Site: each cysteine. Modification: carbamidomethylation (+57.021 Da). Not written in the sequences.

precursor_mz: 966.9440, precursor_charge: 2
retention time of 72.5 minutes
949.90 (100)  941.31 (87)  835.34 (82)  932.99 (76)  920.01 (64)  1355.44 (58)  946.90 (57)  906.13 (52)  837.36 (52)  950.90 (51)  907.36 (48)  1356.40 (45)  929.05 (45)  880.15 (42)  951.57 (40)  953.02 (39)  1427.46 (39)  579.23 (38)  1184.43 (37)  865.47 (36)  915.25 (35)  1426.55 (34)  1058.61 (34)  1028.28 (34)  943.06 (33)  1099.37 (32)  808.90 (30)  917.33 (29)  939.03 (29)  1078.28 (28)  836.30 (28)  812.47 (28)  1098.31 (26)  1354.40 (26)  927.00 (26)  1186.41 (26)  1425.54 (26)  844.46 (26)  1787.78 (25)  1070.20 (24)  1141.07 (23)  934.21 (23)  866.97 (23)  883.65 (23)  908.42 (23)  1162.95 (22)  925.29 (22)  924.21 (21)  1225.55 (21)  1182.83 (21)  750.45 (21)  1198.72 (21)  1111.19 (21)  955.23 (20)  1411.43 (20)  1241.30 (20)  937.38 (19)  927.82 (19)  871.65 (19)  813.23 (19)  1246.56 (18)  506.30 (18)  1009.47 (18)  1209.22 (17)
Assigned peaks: 506.30 is y4, 835.34 is y8, 906.13 is y9, 1184.43 is y11, 1354.40 is y13, 1425.54 is y14, 579.23 is b5, 1098.31 is b10, 1427.46 is b14, 1009.47 is b9-18
Ranking:
1. ACIYAGLDYAGSNAEVMK (0.90)
Formula: C83H129N21O28S2
Calculated monoisotopic mass: 1931.8757 Da
Intensity explained: 17%
Backbone bonds with an ion: 6 of 17
Residues whose order the peaks leave open: A1-Y4, G6-L7, D8-Y9, G11-A14, E15-K18

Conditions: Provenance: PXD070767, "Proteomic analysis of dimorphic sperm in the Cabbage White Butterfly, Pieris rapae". The origin of the sample is Pieris rapae rapae. Sperm from ejaculatory duct separated by panning in PBS with protease inhibitor, pelleted; tryptic peptides on 50 cm PepMap C18, 240 min gradient, Orbitrap Fusion Lumos DDA positive mode, CID MS2; label-free quantification in Proteome Discoverer 2.4. Sample conditions: health: wild-caught adult male. Proteins were digested with trypsin. MS instrument: Orbitrap Fusion Lumos | fragmentation: CID. The fragment scans are low resolution (about ±0.5 m/z).